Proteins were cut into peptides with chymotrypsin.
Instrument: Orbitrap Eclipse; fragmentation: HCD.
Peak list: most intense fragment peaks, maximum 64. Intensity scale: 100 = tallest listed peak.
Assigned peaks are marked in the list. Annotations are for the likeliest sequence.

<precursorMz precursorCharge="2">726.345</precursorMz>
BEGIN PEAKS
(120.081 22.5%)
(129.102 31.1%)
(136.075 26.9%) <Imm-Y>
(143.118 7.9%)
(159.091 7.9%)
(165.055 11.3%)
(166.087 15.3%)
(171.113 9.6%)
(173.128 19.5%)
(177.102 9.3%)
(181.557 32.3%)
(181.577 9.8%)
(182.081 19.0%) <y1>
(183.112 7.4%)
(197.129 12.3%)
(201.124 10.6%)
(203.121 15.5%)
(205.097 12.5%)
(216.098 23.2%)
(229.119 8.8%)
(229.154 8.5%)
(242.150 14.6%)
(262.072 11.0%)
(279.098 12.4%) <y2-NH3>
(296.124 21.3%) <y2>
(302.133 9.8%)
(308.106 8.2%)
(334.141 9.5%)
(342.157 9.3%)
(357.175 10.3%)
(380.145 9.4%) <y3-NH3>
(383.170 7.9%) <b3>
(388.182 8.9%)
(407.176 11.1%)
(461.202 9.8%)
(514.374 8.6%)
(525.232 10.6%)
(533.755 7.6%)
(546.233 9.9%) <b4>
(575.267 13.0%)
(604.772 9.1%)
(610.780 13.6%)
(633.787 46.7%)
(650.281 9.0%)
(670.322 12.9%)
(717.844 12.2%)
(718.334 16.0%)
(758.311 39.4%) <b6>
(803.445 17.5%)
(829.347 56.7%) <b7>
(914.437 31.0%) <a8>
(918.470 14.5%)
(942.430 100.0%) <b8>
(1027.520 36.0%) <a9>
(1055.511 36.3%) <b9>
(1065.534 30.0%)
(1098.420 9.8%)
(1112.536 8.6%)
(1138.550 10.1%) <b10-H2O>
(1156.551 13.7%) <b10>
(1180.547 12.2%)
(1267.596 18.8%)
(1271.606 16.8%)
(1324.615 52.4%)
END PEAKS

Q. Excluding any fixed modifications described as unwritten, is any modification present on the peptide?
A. The answer is yes: cyclisation to pyroglutamate on the N-terminus.

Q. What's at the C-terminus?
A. Y, that is, tyrosine.

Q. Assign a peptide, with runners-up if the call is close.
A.
#1 (pyro)-QRDYPDALITNY (almost certain)

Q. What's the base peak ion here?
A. What appears at m/z 942.430 is b8, namely the first 8 residues (QRDYPDAL), charge 1+.

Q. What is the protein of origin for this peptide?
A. Mitochondrial inner membrane protein Mpv17 (MPV17, P39210), residues 124 to 135.

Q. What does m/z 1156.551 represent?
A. That peak, m/z 1156.551, is b10: the first 10 residues (QRDYPDALIT), charge 1+.

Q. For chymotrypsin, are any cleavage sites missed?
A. Missed cleavages: 1; C-terminal to L8.